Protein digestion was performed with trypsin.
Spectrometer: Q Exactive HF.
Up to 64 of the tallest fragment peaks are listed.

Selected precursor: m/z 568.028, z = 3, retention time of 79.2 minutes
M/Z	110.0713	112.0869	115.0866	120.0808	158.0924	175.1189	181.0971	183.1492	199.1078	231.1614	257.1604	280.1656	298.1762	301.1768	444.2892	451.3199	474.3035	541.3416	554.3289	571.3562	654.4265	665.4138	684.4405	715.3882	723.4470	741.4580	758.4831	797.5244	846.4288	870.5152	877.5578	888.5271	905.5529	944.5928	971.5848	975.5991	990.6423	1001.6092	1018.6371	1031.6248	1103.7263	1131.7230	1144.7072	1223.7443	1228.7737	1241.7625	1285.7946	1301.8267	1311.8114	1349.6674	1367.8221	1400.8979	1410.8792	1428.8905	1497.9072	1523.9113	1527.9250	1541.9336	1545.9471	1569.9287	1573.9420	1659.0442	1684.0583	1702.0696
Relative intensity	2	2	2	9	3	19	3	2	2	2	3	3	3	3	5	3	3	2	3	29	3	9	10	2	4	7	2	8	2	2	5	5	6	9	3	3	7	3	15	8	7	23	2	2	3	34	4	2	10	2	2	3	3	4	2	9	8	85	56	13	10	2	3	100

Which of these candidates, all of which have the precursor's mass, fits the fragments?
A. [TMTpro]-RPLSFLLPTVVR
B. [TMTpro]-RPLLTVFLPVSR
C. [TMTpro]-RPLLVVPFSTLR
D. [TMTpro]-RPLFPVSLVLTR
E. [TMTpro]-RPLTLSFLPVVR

Chosen: A ([TMTpro]-RPLSFLLPTVVR).

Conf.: very strong
Assignments: 1702.0696 [p+], 1241.7625 [y11+], 571.3562 [y5+], 1131.7230 [b7+], 175.1189 [y1+], 1018.6371 [b6+], 684.4405 [y6+], 1311.8114 [b9-H2O+], 665.4138 [b9++], 120.0808 [imm F], 944.5928 [y8+], 1031.6248 [y9+], 797.5244 [y7+], 990.6423 [a6+], 741.4580 [b4-NH3+], 1103.7263 [a7+], 905.5529 [b5+], 888.5271 [b5-NH3+], 877.5578 [a5+], 1428.8905 [b10+], 554.3289 [y5-NH3+], 1001.6092 [b6-NH3+], 257.1604 [y2-NH3+], 1228.7737 [b8+], 298.1762 [internal PLS], 280.1656 [internal PLS-H2O], 1400.8979 [a10+], 158.0924 [y1-NH3+], 1410.8792 [b10-H2O+], 474.3035 [y4+], 654.4265 [b3-NH3+], 1144.7072 [y10+], 112.0869 [imm R-NH3], 541.3416 [b2-NH3+], 758.4831 [b4+], 231.1614 [b1++], 1223.7443 [y11-H2O+]